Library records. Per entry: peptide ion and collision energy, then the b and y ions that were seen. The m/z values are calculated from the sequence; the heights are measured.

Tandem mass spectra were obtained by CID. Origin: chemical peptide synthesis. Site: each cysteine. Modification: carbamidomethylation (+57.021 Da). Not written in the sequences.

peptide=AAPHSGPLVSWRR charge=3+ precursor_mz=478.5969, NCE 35
x = 143.081, rel_int = 1, annotation = b2
x = 166.114, rel_int = 1, annotation = y2^2+
x = 175.119, rel_int = 1, annotation = y1
x = 232.616, rel_int = 1, annotation = b5^2+
x = 240.134, rel_int = 1, annotation = b3
x = 259.153, rel_int = 1, annotation = y3^2+
x = 261.127, rel_int = 1, annotation = b6^2+
x = 302.669, rel_int = 1, annotation = y4^2+
x = 331.220, rel_int = 1, annotation = y2
x = 366.195, rel_int = 1, annotation = b8^2+
x = 377.193, rel_int = 3, annotation = b4
x = 415.730, rel_int = 2, annotation = b9^2+
x = 457.272, rel_int = 1, annotation = y7^2+
x = 459.246, rel_int = 1, annotation = b10^2+
x = 464.225, rel_int = 4, annotation = b5
x = 485.783, rel_int = 12, annotation = y8^2+
x = 517.299, rel_int = 1, annotation = y3
x = 521.247, rel_int = 1, annotation = b6
x = 529.299, rel_int = 54, annotation = y9^2+
x = 552.285, rel_int = 1, annotation = b11^2+
x = 597.828, rel_int = 34, annotation = y10^2+
x = 604.331, rel_int = 2, annotation = y4
x = 618.299, rel_int = 1, annotation = b7
x = 630.336, rel_int = 6, annotation = b12^2+
x = 646.355, rel_int = 100, annotation = y11^2+
x = 703.400, rel_int = 1, annotation = y5
x = 731.383, rel_int = 1, annotation = b8
x = 816.484, rel_int = 1, annotation = y6
x = 830.452, rel_int = 1, annotation = b9
x = 917.484, rel_int = 1, annotation = b10
x = 970.558, rel_int = 1, annotation = y8

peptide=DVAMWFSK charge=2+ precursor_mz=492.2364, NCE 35
x = 147.113, rel_int = 1, annotation = y1
x = 215.103, rel_int = 28, annotation = b2
x = 234.145, rel_int = 2, annotation = y2
x = 284.150, rel_int = 1, annotation = y4^2+
x = 286.140, rel_int = 11, annotation = b3
x = 349.670, rel_int = 1, annotation = y5^2+
x = 381.213, rel_int = 5, annotation = y3
x = 385.189, rel_int = 2, annotation = y6^2+
x = 417.180, rel_int = 7, annotation = b4
x = 434.723, rel_int = 1, annotation = y7^2+
x = 567.293, rel_int = 16, annotation = y4
x = 603.260, rel_int = 3, annotation = b5
x = 698.333, rel_int = 18, annotation = y5
x = 750.328, rel_int = 3, annotation = b6
x = 769.370, rel_int = 100, annotation = y6
x = 837.360, rel_int = 2, annotation = b7

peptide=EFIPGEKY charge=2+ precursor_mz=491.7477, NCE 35
x = 182.081, rel_int = 1, annotation = y1
x = 277.118, rel_int = 7, annotation = b2
x = 297.150, rel_int = 12, annotation = y5^2+
x = 310.176, rel_int = 6, annotation = y2
x = 353.692, rel_int = 2, annotation = y6^2+
x = 390.202, rel_int = 10, annotation = b3
x = 401.211, rel_int = 1, annotation = b7^2+
x = 427.226, rel_int = 1, annotation = y7^2+
x = 439.219, rel_int = 1, annotation = y3
x = 487.255, rel_int = 1, annotation = b4
x = 496.240, rel_int = 2, annotation = y4
x = 544.277, rel_int = 1, annotation = b5
x = 593.293, rel_int = 100, annotation = y5
x = 673.319, rel_int = 1, annotation = b6
x = 706.377, rel_int = 4, annotation = y6
x = 801.414, rel_int = 1, annotation = b7
x = 853.445, rel_int = 1, annotation = y7

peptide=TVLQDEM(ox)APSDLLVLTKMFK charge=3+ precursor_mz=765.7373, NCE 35
x = 277.162, rel_int = 1, annotation = y4^2+
x = 294.181, rel_int = 1, annotation = y2
x = 314.207, rel_int = 5, annotation = b3
x = 384.228, rel_int = 1, annotation = y6^2+
x = 425.222, rel_int = 3, annotation = y3
x = 433.762, rel_int = 1, annotation = y7^2+
x = 442.266, rel_int = 3, annotation = b4
x = 490.304, rel_int = 1, annotation = y8^2+
x = 546.846, rel_int = 2, annotation = y9^2+
x = 553.317, rel_int = 2, annotation = y4
x = 557.293, rel_int = 3, annotation = b5
x = 604.360, rel_int = 1, annotation = y10^2+
x = 654.364, rel_int = 3, annotation = y5
x = 686.336, rel_int = 2, annotation = b6
x = 696.402, rel_int = 16, annotation = y12^2+
x = 731.921, rel_int = 8, annotation = y13^2+
x = 805.438, rel_int = 17, annotation = y14^2+
x = 833.371, rel_int = 2, annotation = b7
x = 866.517, rel_int = 3, annotation = y7
x = 904.408, rel_int = 2, annotation = b8
x = 927.473, rel_int = 99, annotation = y16^2+
x = 935.995, rel_int = 1, annotation = b17^2+
x = 979.601, rel_int = 2, annotation = y8
x = 1001.515, rel_int = 1, annotation = b18^2+
x = 1048.044, rel_int = 100, annotation = y18^2+
x = 1075.050, rel_int = 1, annotation = b19^2+
x = 1088.493, rel_int = 1, annotation = b10
x = 1092.685, rel_int = 2, annotation = y9
x = 1097.578, rel_int = 1, annotation = y19^2+
x = 1203.520, rel_int = 1, annotation = b11
x = 1207.712, rel_int = 1, annotation = y10
x = 1294.744, rel_int = 1, annotation = y11
x = 1316.604, rel_int = 1, annotation = b12
x = 1391.797, rel_int = 1, annotation = y12
x = 1429.688, rel_int = 1, annotation = b13
x = 1462.834, rel_int = 1, annotation = y13
x = 1528.756, rel_int = 1, annotation = b14
x = 1609.869, rel_int = 1, annotation = y14
x = 1742.888, rel_int = 1, annotation = b16
x = 1853.939, rel_int = 1, annotation = y16
x = 1870.983, rel_int = 1, annotation = b17

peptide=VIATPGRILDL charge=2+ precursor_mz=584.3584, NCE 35
x = 213.160, rel_int = 18, annotation = b2
x = 247.129, rel_int = 9, annotation = y2
x = 284.197, rel_int = 11, annotation = b3
x = 315.203, rel_int = 1, annotation = y5^2+
x = 348.214, rel_int = 1, annotation = b7^2+
x = 360.213, rel_int = 2, annotation = y3
x = 385.245, rel_int = 36, annotation = b4
x = 392.240, rel_int = 12, annotation = y7^2+
x = 404.756, rel_int = 1, annotation = b8^2+
x = 442.764, rel_int = 5, annotation = y8^2+
x = 461.298, rel_int = 3, annotation = b9^2+
x = 473.297, rel_int = 2, annotation = y4
x = 478.282, rel_int = 13, annotation = y9^2+
x = 482.297, rel_int = 2, annotation = b5
x = 518.811, rel_int = 50, annotation = b10^2+
x = 534.824, rel_int = 2, annotation = y10^2+
x = 539.319, rel_int = 1, annotation = b6
x = 629.398, rel_int = 1, annotation = y5
x = 686.420, rel_int = 3, annotation = y6
x = 695.420, rel_int = 3, annotation = b7
x = 783.472, rel_int = 100, annotation = y7
x = 808.504, rel_int = 6, annotation = b8
x = 884.520, rel_int = 29, annotation = y8
x = 921.588, rel_int = 21, annotation = b9
x = 955.557, rel_int = 62, annotation = y9
x = 1036.615, rel_int = 8, annotation = b10
x = 1068.641, rel_int = 1, annotation = y10

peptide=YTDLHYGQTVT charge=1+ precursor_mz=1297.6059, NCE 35
x = 380.145, rel_int = 1, annotation = b3
x = 448.240, rel_int = 1, annotation = y4
x = 493.229, rel_int = 1, annotation = b4
x = 505.262, rel_int = 1, annotation = y5
x = 630.288, rel_int = 29, annotation = b5
x = 668.325, rel_int = 6, annotation = y6
x = 793.352, rel_int = 52, annotation = b6
x = 805.384, rel_int = 21, annotation = y7
x = 850.373, rel_int = 13, annotation = b7
x = 918.468, rel_int = 28, annotation = y8
x = 978.432, rel_int = 43, annotation = b8
x = 1033.495, rel_int = 6, annotation = y9
x = 1079.479, rel_int = 34, annotation = b9
x = 1134.543, rel_int = 16, annotation = y10
x = 1178.548, rel_int = 100, annotation = b10

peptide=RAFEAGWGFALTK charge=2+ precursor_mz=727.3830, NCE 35
x = 228.146, rel_int = 1, annotation = b2
x = 248.160, rel_int = 23, annotation = y2
x = 361.245, rel_int = 18, annotation = y3
x = 375.214, rel_int = 4, annotation = b3
x = 409.701, rel_int = 5, annotation = b7^2+
x = 432.282, rel_int = 18, annotation = y4
x = 438.212, rel_int = 11, annotation = b8^2+
x = 440.240, rel_int = 2, annotation = y8^2+
x = 504.257, rel_int = 24, annotation = b4
x = 511.746, rel_int = 13, annotation = b9^2+
x = 540.280, rel_int = 1, annotation = y10^2+
x = 547.264, rel_int = 21, annotation = b10^2+
x = 575.294, rel_int = 13, annotation = b5
x = 579.350, rel_int = 10, annotation = y5
x = 603.806, rel_int = 6, annotation = b11^2+
x = 632.315, rel_int = 12, annotation = b6
x = 636.372, rel_int = 24, annotation = y6
x = 649.332, rel_int = 2, annotation = y12^2+
x = 654.330, rel_int = 34, annotation = b12^2+
x = 818.394, rel_int = 35, annotation = b7
x = 822.451, rel_int = 6, annotation = y7
x = 875.416, rel_int = 46, annotation = b8
x = 879.472, rel_int = 10, annotation = y8
x = 950.509, rel_int = 28, annotation = y9
x = 1022.484, rel_int = 47, annotation = b9
x = 1079.552, rel_int = 3, annotation = y10
x = 1093.521, rel_int = 94, annotation = b10
x = 1206.605, rel_int = 100, annotation = b11
x = 1226.620, rel_int = 4, annotation = y11
x = 1297.658, rel_int = 7, annotation = y12
x = 1307.653, rel_int = 43, annotation = b12

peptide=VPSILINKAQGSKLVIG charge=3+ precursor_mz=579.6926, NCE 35
x = 189.123, rel_int = 7, annotation = y2
x = 197.128, rel_int = 9, annotation = b2
x = 265.189, rel_int = 1, annotation = y5^2+
x = 284.160, rel_int = 8, annotation = b3
x = 288.192, rel_int = 2, annotation = y3
x = 337.216, rel_int = 2, annotation = y7^2+
x = 397.245, rel_int = 13, annotation = b4
x = 401.245, rel_int = 4, annotation = y8^2+
x = 401.276, rel_int = 4, annotation = y4
x = 433.279, rel_int = 13, annotation = b8^2+
x = 436.764, rel_int = 5, annotation = y9^2+
x = 468.797, rel_int = 6, annotation = b9^2+
x = 500.811, rel_int = 11, annotation = y10^2+
x = 510.329, rel_int = 24, annotation = b5
x = 532.827, rel_int = 9, annotation = b10^2+
x = 557.833, rel_int = 78, annotation = y11^2+
x = 561.338, rel_int = 36, annotation = b11^2+
x = 604.854, rel_int = 3, annotation = b12^2+
x = 614.375, rel_int = 71, annotation = y12^2+
x = 616.403, rel_int = 2, annotation = y6
x = 623.413, rel_int = 9, annotation = b6
x = 668.901, rel_int = 8, annotation = b13^2+
x = 670.917, rel_int = 96, annotation = y13^2+
x = 673.424, rel_int = 21, annotation = y7
x = 725.443, rel_int = 35, annotation = b14^2+
x = 727.459, rel_int = 25, annotation = y14^2+
x = 737.456, rel_int = 9, annotation = b7
x = 770.975, rel_int = 100, annotation = y15^2+
x = 774.977, rel_int = 69, annotation = b15^2+
x = 801.483, rel_int = 8, annotation = y8
x = 819.501, rel_int = 48, annotation = y16^2+
x = 831.519, rel_int = 11, annotation = b16^2+
x = 865.551, rel_int = 10, annotation = b8
x = 872.520, rel_int = 7, annotation = y9
x = 936.588, rel_int = 5, annotation = b9
x = 1000.615, rel_int = 1, annotation = y10
x = 1064.646, rel_int = 1, annotation = b10
x = 1114.658, rel_int = 1, annotation = y11
x = 1121.668, rel_int = 1, annotation = b11
x = 1208.700, rel_int = 1, annotation = b12
x = 1227.742, rel_int = 1, annotation = y12
x = 1340.826, rel_int = 1, annotation = y13